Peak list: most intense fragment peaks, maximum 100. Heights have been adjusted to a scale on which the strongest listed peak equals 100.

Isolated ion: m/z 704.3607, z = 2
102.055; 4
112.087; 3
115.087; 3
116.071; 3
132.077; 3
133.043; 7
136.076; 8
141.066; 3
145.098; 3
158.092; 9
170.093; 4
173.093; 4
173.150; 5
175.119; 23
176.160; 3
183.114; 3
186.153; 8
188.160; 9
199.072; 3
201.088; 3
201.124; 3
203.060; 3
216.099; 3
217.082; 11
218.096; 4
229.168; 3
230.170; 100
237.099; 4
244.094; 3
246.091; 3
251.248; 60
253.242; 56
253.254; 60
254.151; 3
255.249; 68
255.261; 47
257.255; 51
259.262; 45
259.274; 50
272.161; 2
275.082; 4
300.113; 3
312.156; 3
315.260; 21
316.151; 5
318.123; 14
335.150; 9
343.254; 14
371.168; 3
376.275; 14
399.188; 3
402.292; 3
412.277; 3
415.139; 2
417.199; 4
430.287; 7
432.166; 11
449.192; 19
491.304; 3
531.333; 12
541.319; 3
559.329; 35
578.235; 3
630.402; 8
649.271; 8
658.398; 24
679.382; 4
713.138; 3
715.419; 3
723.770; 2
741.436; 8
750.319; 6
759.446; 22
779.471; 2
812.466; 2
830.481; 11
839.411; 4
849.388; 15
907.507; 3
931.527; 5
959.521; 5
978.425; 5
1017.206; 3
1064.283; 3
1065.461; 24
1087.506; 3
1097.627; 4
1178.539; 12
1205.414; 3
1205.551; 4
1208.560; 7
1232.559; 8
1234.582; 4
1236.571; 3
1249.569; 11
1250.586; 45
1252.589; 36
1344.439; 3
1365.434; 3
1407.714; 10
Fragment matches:
175.12,y1
335.15,y2
449.19,y3
578.24,y4
649.27,y5
750.32,y6
849.39,y7
978.43,y8
1065.46,y9
343.25,b1
430.29,b2
559.33,b3
658.40,b4
759.45,b5
830.48,b6
959.52,b7
158.09,y1-NH3
318.12,y2-NH3
432.17,y3-NH3
412.28,b2-H2O
541.32,b3-H2O
741.44,b5-H2O
812.47,b6-H2O
315.26,a1
402.29,a2
531.33,a3
630.40,a4
931.53,a7
1407.71,precursor
254.15,internal VTA-H2O
272.16,internal VTA
316.15,internal SEV
417.20,internal SEVT
102.06,immonium E
112.09,immonium R-NH3
133.04,immonium C(cam)
230.17,cleaved tag
Sequence: [TMT6plex]-LSEVTAENC[Carbamidomethyl]R
Chance of being right: 99%
Elemental formula: C54[13C]4H99N16[15N]O21S
Calculated mass: 1406.7027 Da
Precursor error: +3.0 ppm
Matched intensity: 39%
Backbone bonds with an ion: 9 of 9
Protein match: GPR158/179 extracellular domain-containing protein (MGAL_10B008143, A0A8B6F1F9)
Taxon: Mytilus galloprovincialis
Neutral mass: 1406.707 Da
Residues whose order the peaks leave open: none

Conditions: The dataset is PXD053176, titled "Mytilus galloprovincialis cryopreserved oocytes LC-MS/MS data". Species: Mytilus galloprovincialis. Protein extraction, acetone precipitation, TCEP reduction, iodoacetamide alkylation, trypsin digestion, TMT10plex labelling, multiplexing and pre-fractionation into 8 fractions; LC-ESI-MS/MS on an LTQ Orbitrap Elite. The sample: material: oocytes; multiplexed conditions: seawater control, DMSO 1.5 M, ethylene glycol 1.5 M, each cryoprotectant with flash freezing or monitored slow freezing; fraction: 2. The digesting enzyme was trypsin. Analysis was carried out on LTQ Orbitrap Elite.